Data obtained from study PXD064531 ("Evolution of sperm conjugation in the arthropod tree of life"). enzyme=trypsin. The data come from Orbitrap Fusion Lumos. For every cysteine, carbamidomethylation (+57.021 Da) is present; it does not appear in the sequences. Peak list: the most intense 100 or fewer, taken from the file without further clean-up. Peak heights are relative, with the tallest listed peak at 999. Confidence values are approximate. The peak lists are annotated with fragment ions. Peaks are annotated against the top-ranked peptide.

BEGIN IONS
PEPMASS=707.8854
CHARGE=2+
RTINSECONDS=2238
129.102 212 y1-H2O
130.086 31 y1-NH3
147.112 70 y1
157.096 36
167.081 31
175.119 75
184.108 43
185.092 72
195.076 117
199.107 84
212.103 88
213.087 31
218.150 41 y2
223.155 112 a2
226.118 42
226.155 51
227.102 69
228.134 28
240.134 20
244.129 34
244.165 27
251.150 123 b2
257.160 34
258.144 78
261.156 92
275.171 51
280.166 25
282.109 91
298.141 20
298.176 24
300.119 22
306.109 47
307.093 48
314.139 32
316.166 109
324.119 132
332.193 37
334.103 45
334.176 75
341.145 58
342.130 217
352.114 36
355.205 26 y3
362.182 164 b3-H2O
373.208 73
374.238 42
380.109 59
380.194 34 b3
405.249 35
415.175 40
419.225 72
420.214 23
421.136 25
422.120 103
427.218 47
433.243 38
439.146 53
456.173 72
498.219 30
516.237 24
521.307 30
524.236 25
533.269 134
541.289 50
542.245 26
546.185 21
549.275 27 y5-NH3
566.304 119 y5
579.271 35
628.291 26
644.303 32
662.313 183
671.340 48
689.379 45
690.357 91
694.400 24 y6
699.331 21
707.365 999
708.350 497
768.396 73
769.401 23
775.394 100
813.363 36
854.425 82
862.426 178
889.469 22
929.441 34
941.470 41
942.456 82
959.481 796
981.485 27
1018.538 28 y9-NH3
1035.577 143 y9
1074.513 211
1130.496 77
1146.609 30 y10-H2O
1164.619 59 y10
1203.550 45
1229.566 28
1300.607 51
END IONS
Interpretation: HLEPMLKPNHAK
Est. probability: 0.99
Formula: C63H103N19O16S
Calculated monoisotopic mass: 1413.7551 Da
Mass error: +0.8 ppm
Bond coverage: 7 of 11
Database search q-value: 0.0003